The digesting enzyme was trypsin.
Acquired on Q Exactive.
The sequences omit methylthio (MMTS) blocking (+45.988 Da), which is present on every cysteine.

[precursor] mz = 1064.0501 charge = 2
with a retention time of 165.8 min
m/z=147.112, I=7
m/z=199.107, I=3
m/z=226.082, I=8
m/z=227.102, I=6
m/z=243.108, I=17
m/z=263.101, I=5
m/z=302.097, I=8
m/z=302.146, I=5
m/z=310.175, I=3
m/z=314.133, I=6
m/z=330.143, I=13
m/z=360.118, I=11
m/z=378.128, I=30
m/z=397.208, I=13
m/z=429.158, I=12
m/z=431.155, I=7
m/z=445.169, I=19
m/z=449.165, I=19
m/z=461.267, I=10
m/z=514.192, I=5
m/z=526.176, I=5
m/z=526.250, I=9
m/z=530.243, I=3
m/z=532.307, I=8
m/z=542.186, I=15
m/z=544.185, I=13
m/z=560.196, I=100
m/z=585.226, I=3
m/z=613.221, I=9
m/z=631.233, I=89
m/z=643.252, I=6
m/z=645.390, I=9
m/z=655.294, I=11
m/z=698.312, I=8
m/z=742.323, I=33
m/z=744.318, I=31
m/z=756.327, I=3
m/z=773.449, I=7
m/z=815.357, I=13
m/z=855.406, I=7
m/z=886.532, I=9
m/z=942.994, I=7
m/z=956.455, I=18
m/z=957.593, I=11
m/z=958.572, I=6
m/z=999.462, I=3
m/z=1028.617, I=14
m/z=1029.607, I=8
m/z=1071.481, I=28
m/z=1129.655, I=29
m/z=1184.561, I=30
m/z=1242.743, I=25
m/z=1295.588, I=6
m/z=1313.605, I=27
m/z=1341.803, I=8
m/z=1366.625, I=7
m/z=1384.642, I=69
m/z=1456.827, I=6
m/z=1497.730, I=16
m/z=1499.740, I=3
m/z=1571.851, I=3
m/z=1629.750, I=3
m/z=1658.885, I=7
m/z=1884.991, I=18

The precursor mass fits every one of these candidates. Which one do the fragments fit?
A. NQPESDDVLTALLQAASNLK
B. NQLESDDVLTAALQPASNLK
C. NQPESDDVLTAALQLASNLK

Answer C: NQPESDDVLTAALQLASNLK.

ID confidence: 0.99
Peak identities:
147.112  y1
461.267  y4
532.307  y5
645.390  y6
773.449  y7
886.532  y8
1028.617  y10
1129.655  y11
1242.743  y12
1341.803  y13
1456.827  y14
1571.851  y15
1658.885  y16
1884.991  y18
942.994  y18^2
243.108  b2
226.082  b2-NH3
314.133  int PES
429.158  int PESD
544.185  int PESDD
643.252  int PESDDV